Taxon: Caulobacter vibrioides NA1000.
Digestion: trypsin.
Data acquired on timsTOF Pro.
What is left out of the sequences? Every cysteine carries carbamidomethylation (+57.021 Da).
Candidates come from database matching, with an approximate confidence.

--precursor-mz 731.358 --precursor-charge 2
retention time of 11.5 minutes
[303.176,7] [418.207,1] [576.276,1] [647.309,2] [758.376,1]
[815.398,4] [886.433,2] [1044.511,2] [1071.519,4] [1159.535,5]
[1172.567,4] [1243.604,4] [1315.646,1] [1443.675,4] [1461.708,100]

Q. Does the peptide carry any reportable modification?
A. Negative.

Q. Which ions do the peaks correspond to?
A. {"y2": 303.176, "y3": 418.207, "b6": 576.276, "b7": 647.309, "y6": 758.376, "y7": 815.398, "y8": 886.433, "b11": 1044.511, "y10": 1071.519, "b12": 1159.535, "y11": 1172.567, "y12": 1243.604, "p": 1461.708}

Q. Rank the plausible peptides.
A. FAATGQAGPKDDQR 99%

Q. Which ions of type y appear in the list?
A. y2, y3, y6, y7, y8, y10, y11 and y12.

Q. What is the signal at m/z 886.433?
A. The ion at m/z 886.433 is y8, corresponding to the last 8 residues (AGPKDDQR), charge 1+.

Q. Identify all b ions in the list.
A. b6, b7, b11 and b12.

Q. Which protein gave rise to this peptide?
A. ExbD-family protein (CCNA_00324, A0A0H3C4A4), residues 102 to 115.